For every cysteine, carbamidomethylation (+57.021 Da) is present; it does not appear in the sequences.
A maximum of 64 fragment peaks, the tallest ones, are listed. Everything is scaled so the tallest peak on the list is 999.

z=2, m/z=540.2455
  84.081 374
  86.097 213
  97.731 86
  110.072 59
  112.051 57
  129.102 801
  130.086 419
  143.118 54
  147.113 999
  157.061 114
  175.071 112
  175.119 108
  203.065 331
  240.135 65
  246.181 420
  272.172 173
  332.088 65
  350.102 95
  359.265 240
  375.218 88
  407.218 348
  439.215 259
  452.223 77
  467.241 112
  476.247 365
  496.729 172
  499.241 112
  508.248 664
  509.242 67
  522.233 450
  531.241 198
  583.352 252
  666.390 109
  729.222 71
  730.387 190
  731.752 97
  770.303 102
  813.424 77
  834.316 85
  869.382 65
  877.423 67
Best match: SDM(+15.99)M(+15.99)SHLVK
Estimated probability: 0.99
Molecular formula: C43H74N12O16S2
Theoretical neutral mass: 1078.4787 Da
Error: -2.1 ppm
Bond coverage: 7 of 8
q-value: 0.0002
From protein: DNA replication licensing factor MCM5 (MCM5, P33992)
Location: 142-150
Species: Homo sapiens
Precursor neutral mass: 1078.476 Da
Assigned peaks: 84.081 -> immonium K-NH3, 86.097 -> immonium L/I, 110.072 -> immonium H, 129.102 -> y1-H2O+, 130.086 -> y1-NH3+, 147.113 -> y1+, 175.071 -> a2+, 203.065 -> b2+, 246.181 -> y2+, 332.088 -> b3-H2O+, 350.102 -> b3+, 359.265 -> y3+, 407.218 -> y7-CH4SO++, 439.215 -> y7++, 496.729 -> y8++, 508.248 -> prec-CH4SO++, 531.241 -> prec-H2O++, 583.352 -> y5+, 666.390 -> y6-CH4SO+, 730.387 -> y6+, 813.424 -> y7-CH4SO+, 834.316 -> b7+, 869.382 -> b8-CH4SO+, 877.423 -> y7+

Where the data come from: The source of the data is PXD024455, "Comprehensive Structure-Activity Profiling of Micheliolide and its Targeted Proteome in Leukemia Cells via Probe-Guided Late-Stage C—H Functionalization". The sample under study is from Homo sapiens. Conditions of this sample: strain: M9-ENL1; material: cell lysate; extract: neutravidin pull-down with biotinylated micheliolide probe. Digestion: trypsin. The peptide ions were fragmented by HCD; the mass spectrometer was Q Exactive Plus.